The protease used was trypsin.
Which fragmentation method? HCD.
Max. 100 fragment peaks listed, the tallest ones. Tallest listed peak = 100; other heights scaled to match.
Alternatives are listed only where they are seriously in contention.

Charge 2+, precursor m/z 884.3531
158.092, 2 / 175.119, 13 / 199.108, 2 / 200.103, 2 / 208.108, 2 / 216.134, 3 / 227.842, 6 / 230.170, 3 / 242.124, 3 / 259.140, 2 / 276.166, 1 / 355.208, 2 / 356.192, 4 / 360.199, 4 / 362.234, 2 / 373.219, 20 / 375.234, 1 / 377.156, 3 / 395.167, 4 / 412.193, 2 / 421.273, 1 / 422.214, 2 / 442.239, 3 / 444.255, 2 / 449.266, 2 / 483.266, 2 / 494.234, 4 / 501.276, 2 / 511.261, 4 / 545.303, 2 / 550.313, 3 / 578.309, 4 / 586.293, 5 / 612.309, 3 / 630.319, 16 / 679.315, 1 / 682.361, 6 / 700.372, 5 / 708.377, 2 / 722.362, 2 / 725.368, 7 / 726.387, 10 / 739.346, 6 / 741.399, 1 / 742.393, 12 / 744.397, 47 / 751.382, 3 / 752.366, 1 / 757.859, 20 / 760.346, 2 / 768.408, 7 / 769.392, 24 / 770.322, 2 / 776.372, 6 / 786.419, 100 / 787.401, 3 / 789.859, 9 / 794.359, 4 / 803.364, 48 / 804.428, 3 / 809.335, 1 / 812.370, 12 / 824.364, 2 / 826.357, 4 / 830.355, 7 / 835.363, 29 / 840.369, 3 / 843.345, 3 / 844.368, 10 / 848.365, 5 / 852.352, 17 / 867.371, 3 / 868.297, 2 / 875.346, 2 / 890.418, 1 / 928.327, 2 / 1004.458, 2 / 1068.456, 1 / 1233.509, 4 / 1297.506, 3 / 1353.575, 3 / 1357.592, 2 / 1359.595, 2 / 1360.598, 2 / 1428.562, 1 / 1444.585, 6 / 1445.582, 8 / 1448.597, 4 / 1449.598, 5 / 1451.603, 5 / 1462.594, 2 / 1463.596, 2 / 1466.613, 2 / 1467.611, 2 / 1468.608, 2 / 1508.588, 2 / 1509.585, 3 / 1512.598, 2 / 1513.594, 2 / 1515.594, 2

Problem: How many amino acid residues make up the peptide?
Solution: 12 residues.

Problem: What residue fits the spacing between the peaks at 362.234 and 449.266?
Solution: It works out to 87.032, which fits serine (S) (residue mass 87.032).

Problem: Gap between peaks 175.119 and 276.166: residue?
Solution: A gap of 101.047 fits threonine (T), residue mass 101.048.

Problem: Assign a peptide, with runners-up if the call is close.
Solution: [TMTpro]-GSEM[Oxidation]DNNC[Carbamidomethyl]S[Phospho]PTR
Confidence: confident, 99%

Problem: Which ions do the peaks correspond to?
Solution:
175.119 → y1
276.166 → y2
373.219 → y3
928.327 → y7
362.234 → b1
449.266 → b2
578.309 → b3
840.369 → b5
1068.456 → b7
158.092 → y1-NH3
259.140 → y2-NH3
355.208 → y3-H2O
356.192 → y3-NH3
442.239 → y4-H3PO4
830.355 → y7-H3PO4
776.372 → b5-CH4SO
890.418 → b6-CH4SO
1004.458 → b7-CH4SO
1297.506 → b9-H3PO4
421.273 → a2
550.313 → a3
835.363 → prec-H3PO4 2+
852.352 → prec-CH4SO 2+
875.346 → prec-H2O 2+

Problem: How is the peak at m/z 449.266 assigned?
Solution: At m/z 449.266 the ion is b2, which denotes the first 2 residues (GS), charge 1+.

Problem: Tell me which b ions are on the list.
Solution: b1, b2, b3, b5 and b7.

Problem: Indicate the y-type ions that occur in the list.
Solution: y1, y2, y3 and y7.